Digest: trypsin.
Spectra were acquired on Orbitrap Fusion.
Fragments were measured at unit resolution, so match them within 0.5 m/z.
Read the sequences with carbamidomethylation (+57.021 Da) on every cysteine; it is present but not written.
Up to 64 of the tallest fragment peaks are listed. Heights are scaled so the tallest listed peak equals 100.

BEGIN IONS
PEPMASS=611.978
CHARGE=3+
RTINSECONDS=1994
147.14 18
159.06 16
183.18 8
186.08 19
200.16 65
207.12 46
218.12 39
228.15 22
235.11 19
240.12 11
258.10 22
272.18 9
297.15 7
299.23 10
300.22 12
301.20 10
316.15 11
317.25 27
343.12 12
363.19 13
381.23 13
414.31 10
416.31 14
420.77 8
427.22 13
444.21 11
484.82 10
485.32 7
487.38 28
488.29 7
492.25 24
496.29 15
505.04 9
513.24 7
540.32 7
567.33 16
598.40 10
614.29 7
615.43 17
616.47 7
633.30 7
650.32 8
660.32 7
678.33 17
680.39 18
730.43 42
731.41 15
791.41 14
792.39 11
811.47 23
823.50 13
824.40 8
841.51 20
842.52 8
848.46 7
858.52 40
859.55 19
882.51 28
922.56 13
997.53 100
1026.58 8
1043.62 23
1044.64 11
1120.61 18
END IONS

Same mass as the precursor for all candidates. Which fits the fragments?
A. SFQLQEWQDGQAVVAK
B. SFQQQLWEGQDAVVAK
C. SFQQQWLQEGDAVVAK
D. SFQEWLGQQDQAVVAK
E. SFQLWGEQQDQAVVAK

SFQEWLGQQDQAVVAK, candidate D. Matched b and y ions: 9 for A, 10 for B, 9 for C, 16 for D and 12 for E.

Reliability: 0.99
Fragment matches: 147.14 (y1+), 218.12 (y2+), 317.25 (y3+), 416.31 (y4+), 487.38 (y5+), 615.43 (y6+), 730.43 (y7+), 858.52 (y8+), 1043.62 (y10+), 235.11 (b2+), 363.19 (b3+), 492.25 (b4+), 678.33 (b5+), 791.41 (b6+), 848.46 (b7+), 200.16 (y2-H2O+), 299.23 (y3-H2O+), 300.22 (y3-NH3+), 598.40 (y6-NH3+), 841.51 (y8-NH3+), 484.82 (y9-H2O++), 1026.58 (y10-NH3+), 513.24 (y10-H2O++), 660.32 (b5-H2O+), 207.12 (a2+), 650.32 (a5+), 159.06 (imm(W)), 488.29 (y5+ 13C), 616.47 (y6+ 13C), 731.41 (y7+ 13C), 842.52 (y8-NH3+ 13C), 859.55 (y8+ 13C), 1044.64 (y10+ 13C)